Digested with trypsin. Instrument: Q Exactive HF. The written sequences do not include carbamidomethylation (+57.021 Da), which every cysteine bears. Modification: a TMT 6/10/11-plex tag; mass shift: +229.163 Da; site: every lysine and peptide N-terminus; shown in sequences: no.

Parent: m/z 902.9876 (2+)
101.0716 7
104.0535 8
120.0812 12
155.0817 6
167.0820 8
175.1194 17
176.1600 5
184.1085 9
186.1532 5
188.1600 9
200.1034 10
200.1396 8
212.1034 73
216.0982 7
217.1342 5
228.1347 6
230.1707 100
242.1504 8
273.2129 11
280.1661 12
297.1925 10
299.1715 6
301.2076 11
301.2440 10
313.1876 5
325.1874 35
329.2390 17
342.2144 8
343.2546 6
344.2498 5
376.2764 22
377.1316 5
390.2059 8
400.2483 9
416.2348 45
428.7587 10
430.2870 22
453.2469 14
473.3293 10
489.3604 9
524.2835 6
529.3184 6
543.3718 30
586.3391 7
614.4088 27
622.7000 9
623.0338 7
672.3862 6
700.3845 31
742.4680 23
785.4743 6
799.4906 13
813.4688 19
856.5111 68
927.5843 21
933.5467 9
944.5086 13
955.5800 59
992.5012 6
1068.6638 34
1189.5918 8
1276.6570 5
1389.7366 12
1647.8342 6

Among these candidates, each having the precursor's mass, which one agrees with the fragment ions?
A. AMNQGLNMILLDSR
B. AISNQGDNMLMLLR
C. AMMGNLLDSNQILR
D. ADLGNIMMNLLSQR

Answer: D
For the b and y ions, the match counts are 2 for A, 2 for B, 2 for C and 13 for D.

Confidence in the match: 99%
Annotation: 101.0716 is imm Q; 104.0535 is imm M; 175.1194 is y1; 230.1707 is intact tag; 273.2129 is a1; 301.2076 is b1; 377.1316 is int. MMN; 390.2059 is y3; 416.2348 is b2; 529.3184 is b3; 586.3391 is b4; 672.3862 is a5; 700.3845 is b5; 785.4743 is a6; 813.4688 is b6; 944.5086 is b7; 992.5012 is y8; 1189.5918 is b9; 1276.6570 is y11; 1389.7366 is y12